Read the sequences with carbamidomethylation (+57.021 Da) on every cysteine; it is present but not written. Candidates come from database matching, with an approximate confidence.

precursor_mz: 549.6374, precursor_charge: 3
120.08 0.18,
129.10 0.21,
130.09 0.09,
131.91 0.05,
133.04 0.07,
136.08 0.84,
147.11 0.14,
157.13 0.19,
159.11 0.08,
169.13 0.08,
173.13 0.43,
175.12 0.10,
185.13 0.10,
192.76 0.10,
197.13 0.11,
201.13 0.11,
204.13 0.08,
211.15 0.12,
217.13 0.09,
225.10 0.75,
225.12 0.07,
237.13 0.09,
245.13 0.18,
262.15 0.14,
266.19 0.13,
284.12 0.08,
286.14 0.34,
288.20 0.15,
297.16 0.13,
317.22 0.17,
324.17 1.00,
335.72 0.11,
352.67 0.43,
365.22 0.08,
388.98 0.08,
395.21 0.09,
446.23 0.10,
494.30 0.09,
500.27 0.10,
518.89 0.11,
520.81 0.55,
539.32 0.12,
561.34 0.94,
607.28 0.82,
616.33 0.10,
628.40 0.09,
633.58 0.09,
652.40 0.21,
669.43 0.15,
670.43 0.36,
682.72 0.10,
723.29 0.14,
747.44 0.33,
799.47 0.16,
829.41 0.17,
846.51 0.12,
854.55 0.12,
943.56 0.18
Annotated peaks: y1 at 147.11 | y2 at 204.13 | y3 at 317.22 | y3(2+) at 159.11 | y5 at 561.34 | y7 at 747.44 | y8 at 846.51 | y9 at 943.56 | y10(2+) at 520.81 | b2 at 225.10 | b3 at 324.17 | b6 at 607.28 | b7(2+) at 352.67 | y1-18 at 129.10 | y1-17 at 130.09 | y7-18(2+) at 365.22 | internal VP-28 at 169.13 | internal VP at 197.13 | internal PF-28 at 217.13 | internal HV at 237.13 | internal PF at 245.13 | Imm-F at 120.08
Interpretation: SHVPGEPPVSVPFLGK, firm, 99%
Mods: none; Formula: C77H119N19O21; Calculated monoisotopic mass: 1645.8828 Da; Cleavages seen: 10 of 15; Protein's organism: Mus musculus; Neutral mass: 1645.890 Da; Residues whose order the peaks leave open: S1-H2, P4-E6, S10-V11, P12-F13

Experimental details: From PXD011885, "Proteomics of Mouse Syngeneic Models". Origin (species): Mus musculus. The sample: strain: F9; tumor type: teratocarcinoma; extract: membrane-enriched fraction. The proteins underwent trypsin digestion. MS2 spectra: HCD, acquired on Q Exactive.